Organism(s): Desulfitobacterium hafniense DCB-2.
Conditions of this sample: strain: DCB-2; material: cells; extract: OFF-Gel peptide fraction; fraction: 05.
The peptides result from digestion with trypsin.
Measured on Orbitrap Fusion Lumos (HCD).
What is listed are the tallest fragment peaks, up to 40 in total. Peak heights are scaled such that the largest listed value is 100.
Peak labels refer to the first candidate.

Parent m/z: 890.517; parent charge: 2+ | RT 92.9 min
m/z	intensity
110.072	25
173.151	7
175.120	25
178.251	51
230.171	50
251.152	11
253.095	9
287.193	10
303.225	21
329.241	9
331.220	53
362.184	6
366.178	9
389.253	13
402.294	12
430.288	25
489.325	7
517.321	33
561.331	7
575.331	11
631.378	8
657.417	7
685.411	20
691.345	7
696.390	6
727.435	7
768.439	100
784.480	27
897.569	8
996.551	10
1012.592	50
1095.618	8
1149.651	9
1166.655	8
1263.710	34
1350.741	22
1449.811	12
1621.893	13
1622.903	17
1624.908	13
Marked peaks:
y1+ +R 175.120
y3+ +TL 389.253
y5+ +LE 631.378
y6+ +H 768.439
y8+ +LD 996.551
y9+ +V 1095.618
y10+ +A 1166.655
y11+ +P 1263.710
y12+ +S 1350.741
y13+ +V 1449.811
b1+ +[TMT6plex]-T 331.220
b2+ +V 430.288
b3+ +S 517.321
b5+ +PA 685.411
b6+ +V 784.480
b7+ +L 897.569
b8+ +D 1012.592
b9+ +H 1149.651
b9++ 575.331
b11++ +LE 696.390
a1+ 303.225
a2+ 402.294
a3+ 489.325
a5+ 657.417
internal HL 251.152
internal DH 253.095
internal LDH 366.178
immonium H 110.072
cleaved tag 230.171
Interpretation: [TMT6plex]-TVSPAVLDHLETLR 0.99
Elemental formula: C76[13C]4H135N20[15N]O24 | Calculated mass: 1779.0093 Da | Share of listed intensity explained: 81% | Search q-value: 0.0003 | Source protein: Formylmethanofuran dehydrogenase subunit E region (Dhaf_2992, B8FYU2) | Precursor neutral mass: 1779.019 Da | Order not shown by the fragments: L10-E11, T12-L13